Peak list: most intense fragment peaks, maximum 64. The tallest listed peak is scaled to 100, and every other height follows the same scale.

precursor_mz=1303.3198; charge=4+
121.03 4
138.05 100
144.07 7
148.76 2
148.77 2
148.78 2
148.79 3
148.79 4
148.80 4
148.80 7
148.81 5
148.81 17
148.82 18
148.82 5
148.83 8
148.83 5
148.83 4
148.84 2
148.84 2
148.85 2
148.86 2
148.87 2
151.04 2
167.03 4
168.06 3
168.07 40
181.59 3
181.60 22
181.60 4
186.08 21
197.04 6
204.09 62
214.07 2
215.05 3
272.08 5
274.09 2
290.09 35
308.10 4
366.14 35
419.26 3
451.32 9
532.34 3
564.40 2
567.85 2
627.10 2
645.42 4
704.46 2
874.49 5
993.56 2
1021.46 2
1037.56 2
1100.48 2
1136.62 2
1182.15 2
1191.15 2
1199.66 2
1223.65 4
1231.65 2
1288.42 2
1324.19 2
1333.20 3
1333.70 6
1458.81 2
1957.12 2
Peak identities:
y(1) +K[+304.2071]	451.32
y(2) +I	564.40
b(1) +[+304.2071]-N	419.26
b(2) +L	532.34
b(3) +I	645.42
b(5) +ND	874.49
b(6) +Y	1037.56
b(7) +V	1136.62
b(8) +S	1223.65
y(4)-CH4SO	704.46
ox HexNAc fragment	138.05
ox HexNAc fragment	144.07
ox HexNAc-2H2O	168.07
ox HexNAc-H2O	186.08
ox HexNAc	204.09
ox NeuGc-H2O	290.09
ox NeuGc	308.10
ox HexHexNAc	366.14
Y0++	1231.65
Y1++	1333.20
Y1++ isotope	1333.70
Top hit: [+304.2071]-NLINDYVSN[+2746.9320]QTQGM[+15.9949]IK[+304.2071] at M+1
Probability: 0.90
Modified residues: a TMTpro tag on the N-terminus, an N-glycan of composition HexNAc5Hex5NeuGc3 on N9, oxidation on M14 and a TMTpro tag on K16; Elemental formula: C197[13C]14H344N32[15N]4O111S; Calculated mass: 5208.2452 Da; Bonds covered: 9 of 15; Taxon: Mus musculus

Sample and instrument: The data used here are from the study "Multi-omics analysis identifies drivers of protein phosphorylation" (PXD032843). The specimen is from Mus musculus. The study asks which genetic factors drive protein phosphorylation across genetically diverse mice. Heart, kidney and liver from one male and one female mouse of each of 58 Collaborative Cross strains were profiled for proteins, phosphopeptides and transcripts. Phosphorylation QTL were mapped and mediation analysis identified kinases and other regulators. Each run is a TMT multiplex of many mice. Recorded for this sample: strain: Collaborative Cross strains (mixed in multiplex); material: heart; treatment: fasted 6 hours; extract: Fe-NTA phosphopeptide enrichment; multiplexed samples: male and female mice of 58 Collaborative Cross strains plus pooled reference. The proteins underwent trypsin digestion. Acquired with HCD fragmentation.